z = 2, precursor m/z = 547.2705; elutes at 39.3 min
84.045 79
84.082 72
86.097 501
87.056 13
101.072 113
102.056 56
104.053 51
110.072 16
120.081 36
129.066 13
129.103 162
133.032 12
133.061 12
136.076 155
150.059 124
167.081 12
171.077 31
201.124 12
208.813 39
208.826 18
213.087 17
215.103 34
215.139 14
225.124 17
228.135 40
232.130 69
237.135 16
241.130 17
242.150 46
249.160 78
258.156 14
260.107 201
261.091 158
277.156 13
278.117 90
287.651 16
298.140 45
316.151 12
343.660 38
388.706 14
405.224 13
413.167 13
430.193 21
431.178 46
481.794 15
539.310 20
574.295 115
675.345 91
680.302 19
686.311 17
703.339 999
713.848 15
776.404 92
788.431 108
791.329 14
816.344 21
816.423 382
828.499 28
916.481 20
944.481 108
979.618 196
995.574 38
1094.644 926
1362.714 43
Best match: TRTSQEIQM
Confidence: leaning
Also possible: TRTSQELQM - doubtful
Assignments for the leading candidate:
703.339,b6
86.097,imm(L/I)
816.423,b7
260.107,y2-H2O
261.091,y2-NH3
150.059,y1
574.295,b5
101.072,imm(Q)
944.481,b8
788.431,a7
675.345,a6
278.117,y2
84.045,imm(E-H2O)
102.056,imm(E)
104.053,imm(M)
242.150,internal IQ
343.660,b6-NH3^2
916.481,a8
241.130,b2-NH3
686.311,b6-NH3
287.651,b5^2
258.156,b2

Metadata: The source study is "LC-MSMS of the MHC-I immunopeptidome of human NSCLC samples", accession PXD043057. The analysed material came from Homo sapiens. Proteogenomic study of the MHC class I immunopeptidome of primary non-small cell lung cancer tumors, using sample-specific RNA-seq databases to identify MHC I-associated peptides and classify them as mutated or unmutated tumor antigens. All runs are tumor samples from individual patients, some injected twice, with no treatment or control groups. Sample conditions: material: lung tumor tissue; clinical group: non-small cell lung carcinoma; extract: MHC class I immunoprecipitation (W6/32), eluted peptides. Keep in mind that nobody digested this sample with a protease before measuring it. Recorded on orbitrap.